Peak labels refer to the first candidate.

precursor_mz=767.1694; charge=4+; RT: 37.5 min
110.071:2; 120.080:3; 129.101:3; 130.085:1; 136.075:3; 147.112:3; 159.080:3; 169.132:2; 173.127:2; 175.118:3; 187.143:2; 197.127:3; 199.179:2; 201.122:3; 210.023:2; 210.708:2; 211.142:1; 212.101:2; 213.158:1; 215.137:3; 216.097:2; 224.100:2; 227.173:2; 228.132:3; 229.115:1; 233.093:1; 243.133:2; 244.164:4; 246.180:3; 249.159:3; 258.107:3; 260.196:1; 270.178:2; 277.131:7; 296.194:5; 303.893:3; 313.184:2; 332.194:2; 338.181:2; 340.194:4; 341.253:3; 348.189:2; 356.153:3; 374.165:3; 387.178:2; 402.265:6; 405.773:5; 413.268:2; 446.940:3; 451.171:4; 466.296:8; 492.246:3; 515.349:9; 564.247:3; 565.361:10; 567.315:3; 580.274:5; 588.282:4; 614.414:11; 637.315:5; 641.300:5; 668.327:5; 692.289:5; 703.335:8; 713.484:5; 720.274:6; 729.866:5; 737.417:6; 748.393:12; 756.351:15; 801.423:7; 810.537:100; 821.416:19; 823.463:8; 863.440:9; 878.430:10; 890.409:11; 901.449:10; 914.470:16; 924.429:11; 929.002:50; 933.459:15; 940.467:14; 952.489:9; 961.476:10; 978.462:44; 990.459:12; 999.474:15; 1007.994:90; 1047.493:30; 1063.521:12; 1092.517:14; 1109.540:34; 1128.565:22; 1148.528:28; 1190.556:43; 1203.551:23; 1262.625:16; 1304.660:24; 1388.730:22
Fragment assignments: {"y1 +K": 147.112, "y2 +V": 246.180, "y3 2+ +V": 173.127, "y4 +G": 402.265, "y5 +L": 515.349, "y6 +V": 614.414, "y7 +V": 713.484, "y8 +P": 810.537, "y8 2+": 405.773, "y17 2+": 929.002, "b4": 374.165, "b9": 940.467, "b19 2+": 1007.994, "b21 2+ +LQ": 1128.565, "y1-H2O": 129.101, "y1-NH3": 130.085, "b4-H2O": 356.153, "b19-NH3 2+": 999.474, "int(VGA)": 228.132, "int(LGV)": 270.178, "int(PVV)": 296.194, "int(PNK)": 340.194, "int(PVVLG)": 466.296, "Imm-Y": 136.075}
Possible peptides:
#1 ASTNPNKLNLGVGAYRDENLQPVVLGVVK, 90%
PTMs: none
Elemental formula: C135H225N39O42
Calculated mass: 3064.6669 Da
Matched intensity: 37%
Backbone bonds with an ion: 12 of 28
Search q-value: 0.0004
Precursor neutral mass: 3064.648 Da
Order not shown by the fragments: A1-N4, P5-N9, L10-V12, G13-N19, L20-Q21

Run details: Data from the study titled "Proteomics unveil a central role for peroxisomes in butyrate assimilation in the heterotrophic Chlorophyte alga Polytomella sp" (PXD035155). Material from Polytomella sp. SAG 198.80 was analysed. Protease: trypsin. What were the spectra measured on? Q Exactive HF.